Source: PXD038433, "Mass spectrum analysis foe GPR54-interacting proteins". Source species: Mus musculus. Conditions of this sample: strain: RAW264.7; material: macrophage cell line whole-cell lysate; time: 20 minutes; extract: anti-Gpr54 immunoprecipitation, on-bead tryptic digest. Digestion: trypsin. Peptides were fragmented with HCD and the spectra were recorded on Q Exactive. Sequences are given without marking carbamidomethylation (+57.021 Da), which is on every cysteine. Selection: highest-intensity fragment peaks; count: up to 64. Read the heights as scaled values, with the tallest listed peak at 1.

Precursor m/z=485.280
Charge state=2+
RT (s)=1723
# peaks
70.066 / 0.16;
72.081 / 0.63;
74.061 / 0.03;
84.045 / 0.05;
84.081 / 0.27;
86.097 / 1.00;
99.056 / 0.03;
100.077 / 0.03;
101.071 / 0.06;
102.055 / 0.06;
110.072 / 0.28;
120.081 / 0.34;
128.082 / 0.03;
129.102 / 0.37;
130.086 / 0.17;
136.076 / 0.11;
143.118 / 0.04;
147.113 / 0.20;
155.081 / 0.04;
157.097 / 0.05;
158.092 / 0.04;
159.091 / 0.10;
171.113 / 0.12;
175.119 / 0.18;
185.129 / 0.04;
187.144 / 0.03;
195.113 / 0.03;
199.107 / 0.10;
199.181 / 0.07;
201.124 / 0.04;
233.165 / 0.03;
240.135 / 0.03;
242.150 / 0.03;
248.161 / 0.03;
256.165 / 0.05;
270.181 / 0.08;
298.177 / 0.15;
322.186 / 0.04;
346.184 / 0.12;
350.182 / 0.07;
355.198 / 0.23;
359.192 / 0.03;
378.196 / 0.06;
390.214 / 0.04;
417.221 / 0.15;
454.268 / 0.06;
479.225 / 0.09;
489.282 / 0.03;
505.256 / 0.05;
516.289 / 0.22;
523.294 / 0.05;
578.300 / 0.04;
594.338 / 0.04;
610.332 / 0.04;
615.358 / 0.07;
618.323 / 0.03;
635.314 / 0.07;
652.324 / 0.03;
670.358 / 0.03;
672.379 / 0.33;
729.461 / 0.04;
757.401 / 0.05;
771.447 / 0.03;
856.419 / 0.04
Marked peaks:
72.081 imm(V)
158.092 y1-NH3
171.113 a2
175.119 y1
199.107 b2
256.165 int VVG
270.181 a3
298.177 b3
346.184 y4
355.198 b4
417.221 y5
454.268 b5
516.289 y6
615.358 y7
672.379 y8
771.447 y9
Match: (fo)-AVVGVVAGGGR
Reliability: 0.90
PTMs: formylation on the N-terminus
Monoisotopic mass: 968.5403 Da
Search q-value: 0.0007
Source protein: Large ribosomal subunit protein uL2 (Rpl8, P62918)
Taxon: Mus musculus
Precursor neutral mass: 968.545 Da